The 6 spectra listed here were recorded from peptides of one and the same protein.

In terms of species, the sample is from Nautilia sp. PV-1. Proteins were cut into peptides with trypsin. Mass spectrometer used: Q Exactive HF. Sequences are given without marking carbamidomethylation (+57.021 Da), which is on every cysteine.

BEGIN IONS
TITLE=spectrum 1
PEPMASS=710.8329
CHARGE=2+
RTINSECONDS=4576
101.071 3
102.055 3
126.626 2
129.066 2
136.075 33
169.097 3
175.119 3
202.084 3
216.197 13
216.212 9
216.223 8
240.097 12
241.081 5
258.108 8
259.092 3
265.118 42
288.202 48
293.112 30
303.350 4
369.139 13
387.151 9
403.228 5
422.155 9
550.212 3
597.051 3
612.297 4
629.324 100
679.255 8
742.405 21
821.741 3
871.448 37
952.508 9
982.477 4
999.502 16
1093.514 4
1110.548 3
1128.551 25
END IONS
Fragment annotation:
629.32: y5
288.20: y2
265.12: a2
871.45: y7
136.08: imm(Y)
293.11: b2
1128.55: y9
742.41: y6
999.50: y8
369.14: internal EEQ-H2O
240.10: internal EQ-H2O
422.16: b3
387.15: internal EEQ
679.26: b5
258.11: internal EQ
241.08: internal EE-H2O
403.23: y3
612.30: y5-NH3
982.48: y8-NH3
1110.55: y9-H2O
101.07: imm(Q)
259.09: internal EE
550.21: b4
102.06: imm(E)
175.12: y1
Top candidate: YEEQEIPEDLR (prob. 0.99)

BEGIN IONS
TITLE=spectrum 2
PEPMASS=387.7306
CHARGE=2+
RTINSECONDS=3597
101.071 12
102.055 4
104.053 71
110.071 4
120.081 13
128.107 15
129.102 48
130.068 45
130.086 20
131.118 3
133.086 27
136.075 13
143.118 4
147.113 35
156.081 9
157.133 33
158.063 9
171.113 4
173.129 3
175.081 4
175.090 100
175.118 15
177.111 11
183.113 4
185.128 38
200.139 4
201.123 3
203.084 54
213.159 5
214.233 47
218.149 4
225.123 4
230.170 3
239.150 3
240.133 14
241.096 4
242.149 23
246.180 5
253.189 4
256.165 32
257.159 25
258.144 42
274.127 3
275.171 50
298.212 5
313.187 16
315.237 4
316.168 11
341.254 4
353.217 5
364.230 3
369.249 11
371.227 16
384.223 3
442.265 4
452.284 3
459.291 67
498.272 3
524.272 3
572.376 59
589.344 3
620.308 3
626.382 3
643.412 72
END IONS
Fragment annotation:
175.09: a2
643.41: y6
104.05: imm(M)
459.29: y4
572.38: y5
203.08: b2
275.17: y2
129.10: y1-H2O
258.14: y2-NH3
185.13: internal AI
147.11: y1
157.13: internal AI-CO
256.17: internal AIA
257.16: y2-H2O
242.15: internal LQ
130.09: y1-NH3
313.19: internal ALQ
371.23: y3-NH3
101.07: imm(Q)
369.25: internal AIAL
316.17: b3
298.21: internal IAL
442.27: y4-NH3
626.38: y6-NH3
Top candidate: MAIALQK (prob. 0.95)

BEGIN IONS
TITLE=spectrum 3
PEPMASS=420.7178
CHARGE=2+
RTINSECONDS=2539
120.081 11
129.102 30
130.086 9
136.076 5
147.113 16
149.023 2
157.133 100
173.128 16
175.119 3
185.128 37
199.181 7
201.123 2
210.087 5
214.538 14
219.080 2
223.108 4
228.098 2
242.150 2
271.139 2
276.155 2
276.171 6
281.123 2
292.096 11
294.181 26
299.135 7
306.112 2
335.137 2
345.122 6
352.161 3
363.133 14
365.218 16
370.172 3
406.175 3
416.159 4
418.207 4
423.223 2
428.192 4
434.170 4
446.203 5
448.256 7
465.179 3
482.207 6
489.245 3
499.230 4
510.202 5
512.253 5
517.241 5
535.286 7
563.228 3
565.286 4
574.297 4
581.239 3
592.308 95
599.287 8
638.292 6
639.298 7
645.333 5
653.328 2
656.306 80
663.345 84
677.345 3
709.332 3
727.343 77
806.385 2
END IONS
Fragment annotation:
157.13: a2
592.31: y6-CH4SO
663.35: y7-CH4SO
656.31: y6
727.34: y7
185.13: b2
129.10: y1-H2O
294.18: y2
365.22: y3
147.11: y1
363.13: internal AGSM[Oxidation]
120.08: imm(F)
292.10: internal GSM[Oxidation]
130.09: y1-NH3
599.29: y5
448.26: y4-CH4SO
535.29: y5-CH4SO
638.29: y6-H2O
276.17: y2-H2O
512.25: y4
709.33: y7-H2O
306.11: internal SM[Oxidation]A
219.08: internal M[Oxidation]A
242.15: b3
Top candidate: LAGSM[Oxidation]AFK (prob. 0.99)

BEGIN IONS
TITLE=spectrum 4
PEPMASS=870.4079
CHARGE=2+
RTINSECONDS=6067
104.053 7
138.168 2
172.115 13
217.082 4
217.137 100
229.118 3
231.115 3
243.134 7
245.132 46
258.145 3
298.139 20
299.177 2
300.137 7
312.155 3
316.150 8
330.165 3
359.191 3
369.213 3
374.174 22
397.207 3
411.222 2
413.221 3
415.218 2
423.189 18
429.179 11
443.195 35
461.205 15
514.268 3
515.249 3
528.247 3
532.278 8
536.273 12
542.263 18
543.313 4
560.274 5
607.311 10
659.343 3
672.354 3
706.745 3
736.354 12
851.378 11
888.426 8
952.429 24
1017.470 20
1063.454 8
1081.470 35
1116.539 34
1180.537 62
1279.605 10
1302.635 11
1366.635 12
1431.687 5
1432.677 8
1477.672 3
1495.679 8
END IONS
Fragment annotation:
217.14: a2
1180.54: y10
245.13: b2
443.20: b4-H2O
1081.47: y9
1116.54: y10-CH4SO
952.43: y8
374.17: b3
298.14: internal ESV-H2O
1017.47: y9-CH4SO
423.19: y3
542.26: b5-H2O
461.21: b4
1366.64: y12
536.27: y4
736.35: y6
851.38: y7
1302.64: y12-CH4SO
607.31: y5
1279.61: y11
532.28: a5
1495.68: y13
1063.45: y9-H2O
888.43: y8-CH4SO
316.15: internal ESV
104.05: imm(M)
243.13: internal IE
1431.69: y13-CH4SO
560.27: b5
543.31: y5-CH4SO
217.08: internal ES
330.17: internal IES
359.19: y3-CH4SO
672.35: y6-CH4SO
312.16: internal IES-H2O
229.12: internal VE
1477.67: y13-H2O
258.15: y2-H2O
659.34: b6
415.22: internal ESVV
Top candidate: MIESVVETDEALM[Oxidation]EK (prob. 0.99)

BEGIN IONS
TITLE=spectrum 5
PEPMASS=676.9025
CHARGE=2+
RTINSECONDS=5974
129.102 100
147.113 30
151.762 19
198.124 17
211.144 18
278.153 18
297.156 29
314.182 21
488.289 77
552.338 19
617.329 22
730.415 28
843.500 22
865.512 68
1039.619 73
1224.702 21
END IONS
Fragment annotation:
129.10: y1-H2O
488.29: y4
1039.62: y9
865.51: b8
147.11: y1
297.16: b3-NH3
730.42: y6
617.33: y5
843.50: y7
314.18: b3
1224.70: y11
552.34: internal PVILE
278.15: y2
211.14: internal PI
Top candidate: KANPVILEPIMK (prob. 0.99)

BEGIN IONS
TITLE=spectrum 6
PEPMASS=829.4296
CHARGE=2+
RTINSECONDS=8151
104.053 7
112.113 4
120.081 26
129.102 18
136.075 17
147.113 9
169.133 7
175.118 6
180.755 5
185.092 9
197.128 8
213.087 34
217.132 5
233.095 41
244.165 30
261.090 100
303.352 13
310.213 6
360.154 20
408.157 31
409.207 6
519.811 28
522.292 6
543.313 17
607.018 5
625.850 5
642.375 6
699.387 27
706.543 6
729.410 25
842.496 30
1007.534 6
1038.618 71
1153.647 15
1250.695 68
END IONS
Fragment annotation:
261.09: b2
1038.62: y10
1250.70: y12
233.10: a2
213.09: internal PD
408.16: b3
842.50: y8
244.17: y2
519.81: y10(2+)
699.39: y13(2+)
120.08: imm(F)
729.41: y7
360.15: internal FPD
129.10: y1-H2O
543.31: y5
1153.65: y11
185.09: internal PD-CO
147.11: y1
197.13: internal PV
104.05: imm(M)
169.13: internal PV-CO
522.29: internal PDPVI
642.38: y6
310.21: internal PVI
409.21: internal PDPV
625.85: y12(2+)
Top candidate: MEFPDPVISVAVEPK (prob. 0.99)

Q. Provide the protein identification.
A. Elongation factor G (fusA, B9L7K0, Nautilia profundicola).

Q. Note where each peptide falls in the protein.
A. YEEQEIPEDLR (196-206), MIESVVETDEALMEK (216-230), MEFPDPVISVAVEPK (402-416), MAIALQK (424-430), LAGSMAFK (584-591), KANPVILEPIMK (596-607).

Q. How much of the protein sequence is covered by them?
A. Together they cover 68 out of 693 residues (10%).